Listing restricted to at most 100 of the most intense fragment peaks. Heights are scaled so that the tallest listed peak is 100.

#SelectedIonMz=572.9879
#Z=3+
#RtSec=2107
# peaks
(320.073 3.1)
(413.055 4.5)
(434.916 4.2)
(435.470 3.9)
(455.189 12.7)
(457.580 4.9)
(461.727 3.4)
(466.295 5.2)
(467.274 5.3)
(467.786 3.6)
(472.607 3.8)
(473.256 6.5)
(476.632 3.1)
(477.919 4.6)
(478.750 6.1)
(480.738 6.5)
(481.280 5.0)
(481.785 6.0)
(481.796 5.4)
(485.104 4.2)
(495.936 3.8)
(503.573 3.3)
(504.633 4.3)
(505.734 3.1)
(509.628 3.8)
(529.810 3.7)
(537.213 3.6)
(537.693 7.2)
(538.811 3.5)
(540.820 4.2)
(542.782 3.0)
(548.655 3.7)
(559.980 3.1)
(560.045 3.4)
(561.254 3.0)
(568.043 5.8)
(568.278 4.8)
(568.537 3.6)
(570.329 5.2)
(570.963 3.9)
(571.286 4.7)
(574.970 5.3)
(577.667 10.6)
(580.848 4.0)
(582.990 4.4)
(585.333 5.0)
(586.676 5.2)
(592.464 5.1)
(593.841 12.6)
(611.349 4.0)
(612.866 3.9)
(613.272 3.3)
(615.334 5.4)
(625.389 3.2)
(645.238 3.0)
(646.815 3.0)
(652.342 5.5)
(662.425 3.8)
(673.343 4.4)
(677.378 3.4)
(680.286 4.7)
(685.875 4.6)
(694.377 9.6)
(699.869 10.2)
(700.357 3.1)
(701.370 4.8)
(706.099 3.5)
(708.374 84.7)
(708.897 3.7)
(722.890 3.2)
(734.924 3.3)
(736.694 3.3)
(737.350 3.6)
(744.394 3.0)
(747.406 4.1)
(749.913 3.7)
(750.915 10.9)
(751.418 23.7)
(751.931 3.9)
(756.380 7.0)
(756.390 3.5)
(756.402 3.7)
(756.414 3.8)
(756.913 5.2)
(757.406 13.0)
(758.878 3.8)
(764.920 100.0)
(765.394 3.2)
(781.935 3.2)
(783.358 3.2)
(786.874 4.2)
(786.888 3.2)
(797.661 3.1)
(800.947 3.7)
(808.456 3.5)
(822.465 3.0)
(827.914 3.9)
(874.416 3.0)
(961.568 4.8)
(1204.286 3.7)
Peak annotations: 756.390 [y7], 808.456 [y13^2], 961.568 [b7], 481.280 [b7^2], 529.810 [b8^2 +P], 593.841 [b9^2 +Q], 708.374 [b11^2 +ND], 764.920 [b12^2 +L], 585.333 [b9-NH3^2], 699.869 [b11-NH3^2], 756.402 [b12-NH3^2], 455.189 [int(PQND)], 481.785 [b7^2 iso1]
Possible peptides:
1. TRIYKWLPQNDLLG 60%
2. TRLYKWIPQNDLLG 30%
The sequence fits with Ile and with Leu.

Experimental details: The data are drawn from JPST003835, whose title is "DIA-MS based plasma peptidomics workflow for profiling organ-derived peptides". The sample is from Mus musculus. Protease digestion: not performed. Acquisition instrument: timsTOF HT.